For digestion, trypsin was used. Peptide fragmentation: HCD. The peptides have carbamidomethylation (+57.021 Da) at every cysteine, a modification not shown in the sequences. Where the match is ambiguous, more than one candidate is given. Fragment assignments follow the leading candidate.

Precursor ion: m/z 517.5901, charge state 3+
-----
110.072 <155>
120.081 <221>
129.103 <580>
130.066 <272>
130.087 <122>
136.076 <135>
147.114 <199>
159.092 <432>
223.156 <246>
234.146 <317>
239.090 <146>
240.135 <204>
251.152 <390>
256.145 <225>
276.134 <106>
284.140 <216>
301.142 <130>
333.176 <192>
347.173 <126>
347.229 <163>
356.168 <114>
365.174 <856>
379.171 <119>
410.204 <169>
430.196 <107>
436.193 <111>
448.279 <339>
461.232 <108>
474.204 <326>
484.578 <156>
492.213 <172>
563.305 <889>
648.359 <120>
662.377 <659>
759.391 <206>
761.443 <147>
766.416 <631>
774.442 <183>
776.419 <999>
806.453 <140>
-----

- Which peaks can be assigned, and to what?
  129.10 (y1-H2O); 130.09 (y1-NH3); 147.11 (y1); 159.09 (immonium W); 234.15 (y2); 240.14 (b2-H2O); 256.15 (PW-CO internal); 284.14 (PW internal); 347.23 (y3); 379.17 (b6-H2O++); 430.20 (NVDT internal); 436.19 (b7-H2O++); 448.28 (y4); 474.20 (b4-H2O); 492.21 (b4); 563.31 (y5); 662.38 (y6); 759.39 (y7-NH3); 776.42 (y7)

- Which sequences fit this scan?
  EKSM[+15.9949]PWNVDTLSK (99%)

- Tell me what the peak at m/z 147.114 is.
  You are looking at y1 at m/z 147.114, which corresponds to the last residue (K), charge 1+.

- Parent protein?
  Hsp90 co-chaperone Cdc37 (CDC37, Q16543), residues 109 to 121.

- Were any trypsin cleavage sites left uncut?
  n = 1; after K2.

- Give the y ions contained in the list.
  y1, y2, y3, y4, y5, y6 and y7.